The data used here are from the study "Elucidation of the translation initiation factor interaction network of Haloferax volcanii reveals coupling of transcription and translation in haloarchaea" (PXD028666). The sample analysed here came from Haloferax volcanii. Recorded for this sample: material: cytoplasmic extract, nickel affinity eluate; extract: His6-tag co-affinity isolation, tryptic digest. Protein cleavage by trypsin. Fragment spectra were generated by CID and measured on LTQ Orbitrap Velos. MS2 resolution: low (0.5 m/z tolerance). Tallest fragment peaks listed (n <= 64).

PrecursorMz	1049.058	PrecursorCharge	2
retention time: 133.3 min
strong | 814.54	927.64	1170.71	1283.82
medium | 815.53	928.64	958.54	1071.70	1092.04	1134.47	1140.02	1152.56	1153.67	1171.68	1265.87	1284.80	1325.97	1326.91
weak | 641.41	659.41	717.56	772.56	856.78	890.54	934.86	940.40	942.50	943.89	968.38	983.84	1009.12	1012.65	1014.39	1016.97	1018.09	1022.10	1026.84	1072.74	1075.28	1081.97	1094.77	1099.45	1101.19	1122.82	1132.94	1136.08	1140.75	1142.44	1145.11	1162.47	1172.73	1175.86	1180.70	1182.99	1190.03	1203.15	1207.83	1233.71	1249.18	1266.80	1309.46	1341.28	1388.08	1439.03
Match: DISDLDIGELVLPGTVVDAR
ID confidence: fairly high
Modified residues: none
Molecular formula: C91H153N23O33
Explained intensity: 72%
Bond coverage: 7 of 19
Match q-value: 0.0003
Protein: Cyclase family protein (JK351_19625, A0A8T5CKC7)
Organism: Haloferax volcanii
Marked peaks: 814.54 (y(8)); 927.64 (y(9)); 1283.82 (b(12)); 1170.71 (b(11)); 815.53 (y(8) isotope); 1284.80 (b(12) isotope); 928.64 (y(9) isotope); 1171.68 (b(11) isotope); 1152.56 (b(11)-H2O); 958.54 (b(9)); 1265.87 (b(12)-H2O); 1325.97 (y(13)); 1071.70 (b(10)); 1153.67 (b(11)-H2O isotope); 1326.91 (y(13) isotope); 1026.84 (y(10)); 772.56 (b(7)); 717.56 (y(7)); 1122.82 (y(11)-NH3); 659.41 (b(6)); 641.41 (b(6)-H2O); 1072.74 (b(10) isotope)